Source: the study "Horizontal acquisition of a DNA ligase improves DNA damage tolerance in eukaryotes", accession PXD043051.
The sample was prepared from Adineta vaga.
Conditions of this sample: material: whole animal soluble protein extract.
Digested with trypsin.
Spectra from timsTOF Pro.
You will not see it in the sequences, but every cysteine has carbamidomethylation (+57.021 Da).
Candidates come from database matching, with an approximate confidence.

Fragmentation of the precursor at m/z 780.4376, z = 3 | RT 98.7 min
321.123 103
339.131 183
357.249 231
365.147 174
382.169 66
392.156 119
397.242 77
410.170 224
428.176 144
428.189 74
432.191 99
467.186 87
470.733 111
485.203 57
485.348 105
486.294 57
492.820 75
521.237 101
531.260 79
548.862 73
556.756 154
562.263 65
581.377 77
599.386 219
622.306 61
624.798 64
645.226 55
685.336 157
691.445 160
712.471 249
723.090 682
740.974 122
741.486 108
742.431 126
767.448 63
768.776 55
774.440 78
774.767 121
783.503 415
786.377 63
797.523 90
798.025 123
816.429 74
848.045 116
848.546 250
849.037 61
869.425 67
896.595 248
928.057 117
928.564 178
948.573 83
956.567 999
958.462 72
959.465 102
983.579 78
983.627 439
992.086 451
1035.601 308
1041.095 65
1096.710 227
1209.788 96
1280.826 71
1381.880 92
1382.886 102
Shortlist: {"DGPSAGCTIVTALLSLALNKPIK": 0.99}
Modifications: only the fixed ones
Molecular formula: C103H179N27O32S
Explained intensity: 72%
Bonds covered: 19 of 22
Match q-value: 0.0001
Stretches of unproven order: D1-G2, P21-K23
Fragment annotation: [(357.25, "y3"), (485.35, "y4"), (599.39, "y5"), (712.47, "y6"), (783.50, "y7"), (896.60, "y8"), (983.63, "y9"), (1096.71, "y10"), (548.86, "y10^2"), (1209.79, "y11"), (1280.83, "y12"), (1381.88, "y13"), (691.45, "y13^2"), (740.97, "y14^2"), (797.52, "y15^2"), (848.05, "y16^2"), (928.06, "y17^2"), (956.57, "y18^2"), (992.09, "y19^2"), (1035.60, "y20^2"), (723.09, "y21^3"), (428.18, "b5"), (485.20, "b6"), (645.23, "b7"), (983.58, "y19-NH3^2"), (339.13, "b4-H2O"), (410.17, "b5-H2O"), (467.19, "b6-H2O"), (774.44, "p-H2O^3"), (774.77, "p-NH3^3"), (432.19, "GCTI internal"), (798.03, "y15^2 M+1"), (928.56, "y17^2 M+1"), (1382.89, "y13 M+1")]